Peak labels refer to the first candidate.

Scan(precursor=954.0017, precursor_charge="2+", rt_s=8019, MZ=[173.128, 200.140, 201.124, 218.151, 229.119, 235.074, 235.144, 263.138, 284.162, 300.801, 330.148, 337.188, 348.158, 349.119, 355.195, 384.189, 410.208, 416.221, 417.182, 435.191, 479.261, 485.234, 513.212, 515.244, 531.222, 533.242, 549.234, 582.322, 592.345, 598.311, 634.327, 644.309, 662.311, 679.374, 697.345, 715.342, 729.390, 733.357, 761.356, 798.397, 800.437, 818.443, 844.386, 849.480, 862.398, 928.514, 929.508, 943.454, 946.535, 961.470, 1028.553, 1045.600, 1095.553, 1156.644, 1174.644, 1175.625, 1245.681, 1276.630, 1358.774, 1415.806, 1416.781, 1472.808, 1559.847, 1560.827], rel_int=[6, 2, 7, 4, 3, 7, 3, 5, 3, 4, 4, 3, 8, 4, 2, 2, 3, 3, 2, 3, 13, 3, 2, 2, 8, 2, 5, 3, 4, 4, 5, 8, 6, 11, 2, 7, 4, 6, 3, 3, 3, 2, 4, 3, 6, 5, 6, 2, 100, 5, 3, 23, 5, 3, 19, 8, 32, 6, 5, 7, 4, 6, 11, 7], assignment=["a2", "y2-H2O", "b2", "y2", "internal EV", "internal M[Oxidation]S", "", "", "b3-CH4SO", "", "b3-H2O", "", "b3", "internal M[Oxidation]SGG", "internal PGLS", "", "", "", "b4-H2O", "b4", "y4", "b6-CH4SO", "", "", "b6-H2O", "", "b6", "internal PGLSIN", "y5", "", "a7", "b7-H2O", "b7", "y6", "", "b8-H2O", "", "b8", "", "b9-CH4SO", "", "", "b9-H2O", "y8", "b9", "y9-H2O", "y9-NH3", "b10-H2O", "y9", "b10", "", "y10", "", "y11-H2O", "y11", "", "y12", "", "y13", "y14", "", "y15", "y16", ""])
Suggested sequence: SLM[Oxidation]SGGLAEVPGLSINFAK
Confidence in the match: 0.99
Runners-up: none close
PTMs: oxidation on M3; Elemental formula: C84H139N21O27S; Theoretical neutral mass: 1905.9870 Da; Mass error: +1.0 ppm; Explained intensity: 83%; Backbone bonds with an ion: 14 of 18; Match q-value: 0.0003; From protein: Peroxisomal multifunctional enzyme type 2 (Hsd17b4, P97852); Residues: 384-402; Species: Rattus norvegicus

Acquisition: The specimen is from Rattus norvegicus. Sample details: strain: Sprague-Dawley; material: liver; treatment: none (standard diet alone); dose: 0 mg/kg body weight; medium: standard diet; time: 12 weeks. The enzyme used for digestion was trypsin. The mass spectrometer used was Q Exactive, with HCD as the fragmentation method.